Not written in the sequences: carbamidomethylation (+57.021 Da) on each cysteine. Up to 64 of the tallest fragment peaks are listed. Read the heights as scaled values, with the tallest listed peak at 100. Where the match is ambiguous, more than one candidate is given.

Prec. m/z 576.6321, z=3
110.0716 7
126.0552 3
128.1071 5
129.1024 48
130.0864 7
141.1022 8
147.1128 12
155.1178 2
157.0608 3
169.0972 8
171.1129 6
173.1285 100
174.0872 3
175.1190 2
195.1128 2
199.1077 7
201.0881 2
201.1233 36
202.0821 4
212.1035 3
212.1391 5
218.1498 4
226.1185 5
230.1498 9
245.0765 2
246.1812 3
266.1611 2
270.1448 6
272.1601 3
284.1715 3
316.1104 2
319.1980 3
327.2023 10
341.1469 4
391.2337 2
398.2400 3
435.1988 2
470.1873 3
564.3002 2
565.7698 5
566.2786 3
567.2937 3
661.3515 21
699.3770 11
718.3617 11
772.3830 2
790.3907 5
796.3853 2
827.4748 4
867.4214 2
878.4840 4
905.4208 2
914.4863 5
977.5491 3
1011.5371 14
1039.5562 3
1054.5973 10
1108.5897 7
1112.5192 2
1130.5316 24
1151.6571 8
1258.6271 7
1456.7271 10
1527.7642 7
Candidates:
* TVAPTKPQDEPGSTTAK [99%]
Mods: none; Elemental formula: C73H122N20O28; Theoretical neutral mass: 1726.8737 Da; Error: +0.4 ppm; Measured neutral mass: 1726.874 Da
Fragment ions:
110.0716 7 n/a
126.0552 3 n/a
128.1071 5 n/a
129.1024 48 y(1)-H2O
130.0864 7 y(1)-NH3
141.1022 8 AP-CO internal
147.1128 12 y(1)
155.1178 2 n/a
157.0608 3 n/a
169.0972 8 AP internal
171.1129 6 VA internal
173.1285 100 a(2)
174.0872 3 n/a
175.1190 2 n/a
195.1128 2 n/a
199.1077 7 PT internal
201.0881 2 n/a
201.1233 36 b(2)
202.0821 4 n/a
212.1035 3 n/a
212.1391 5 TK-H2O internal
218.1498 4 y(2)
226.1185 5 PQ internal
230.1498 9 TK internal
245.0765 2 DE internal
246.1812 3 n/a
266.1611 2 n/a
270.1448 6 APT internal
272.1601 3 b(3)
284.1715 3 n/a
316.1104 2 n/a
319.1980 3 y(3)
327.2023 10 PTK internal
341.1469 4 PQD internal
391.2337 2 n/a
398.2400 3 APTK internal
435.1988 2 n/a
470.1873 3 PQDE internal
564.3002 2 y(6)
565.7698 5 y(11)++
566.2786 3 n/a
567.2937 3 n/a
661.3515 21 y(7)
699.3770 11 n/a
718.3617 11 n/a
772.3830 2 y(8)-H2O
790.3907 5 y(8)
796.3853 2 n/a
827.4748 4 n/a
867.4214 2 n/a
878.4840 4 n/a
905.4208 2 y(9)
914.4863 5 n/a
977.5491 3 n/a
1011.5371 14 n/a
1039.5562 3 n/a
1054.5973 10 n/a
1108.5897 7 n/a
1112.5192 2 y(11)-H2O
1130.5316 24 y(11)
1151.6571 8 n/a
1258.6271 7 y(12)
1456.7271 10 y(14)
1527.7642 7 y(15)

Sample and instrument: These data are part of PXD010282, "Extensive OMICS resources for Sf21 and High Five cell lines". The study's record names Spodoptera frugiperda and Trichoplusia ni. Sample details: strain: Sf21; material: cells; extract: tryptic peptides, high pH reversed-phase prefractionated; method: MaxQuant Andromeda peak list, HCD FTMS. Protease: trypsin. Charge deconvolution was applied to those fragments whose charge was readable.